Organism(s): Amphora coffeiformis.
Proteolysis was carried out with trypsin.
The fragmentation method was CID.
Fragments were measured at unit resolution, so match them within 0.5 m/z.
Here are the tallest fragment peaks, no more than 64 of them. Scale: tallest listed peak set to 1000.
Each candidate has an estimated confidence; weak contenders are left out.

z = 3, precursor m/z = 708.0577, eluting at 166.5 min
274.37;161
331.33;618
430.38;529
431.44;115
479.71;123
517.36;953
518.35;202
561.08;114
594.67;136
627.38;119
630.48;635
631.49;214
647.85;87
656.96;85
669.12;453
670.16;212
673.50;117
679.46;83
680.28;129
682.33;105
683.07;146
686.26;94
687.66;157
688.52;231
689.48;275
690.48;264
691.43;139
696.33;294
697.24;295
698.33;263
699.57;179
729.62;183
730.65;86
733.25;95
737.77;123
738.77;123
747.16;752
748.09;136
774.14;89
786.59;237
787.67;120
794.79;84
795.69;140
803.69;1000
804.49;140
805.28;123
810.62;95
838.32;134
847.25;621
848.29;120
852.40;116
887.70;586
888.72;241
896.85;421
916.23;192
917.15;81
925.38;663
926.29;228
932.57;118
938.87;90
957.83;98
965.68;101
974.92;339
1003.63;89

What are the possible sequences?
1. ATIKVPAEFYDTGVLSVGVR 0.99

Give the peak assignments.
274.37 y2 | 331.33 y3 | 430.38 y4 | 431.44 y4+i | 517.36 y5 | 518.35 y5+i | 561.08 b10²⁺ | 630.48 y6 | 631.49 y6+i | 656.96 y12²⁺ | 669.12 b12²⁺ | 729.62 y7 | 730.65 y7+i | 747.16 b14²⁺ | 786.59 y8 | 787.67 y8+i | 803.69 b15²⁺ | 810.62 b8 | 847.25 b16²⁺ | 887.70 y9 | 888.72 y9+i | 896.85 b17²⁺ | 916.23 b18-H2O²⁺ | 925.38 b18²⁺ | 974.92 b19²⁺

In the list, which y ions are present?
y2, y3, y4, y5, y6, y7, y8, y9 and y12.

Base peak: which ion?
The m/z 803.69 peak is b15²⁺, meaning the first 15 residues (ATIKVPAEFYDTGVL), charge 2+.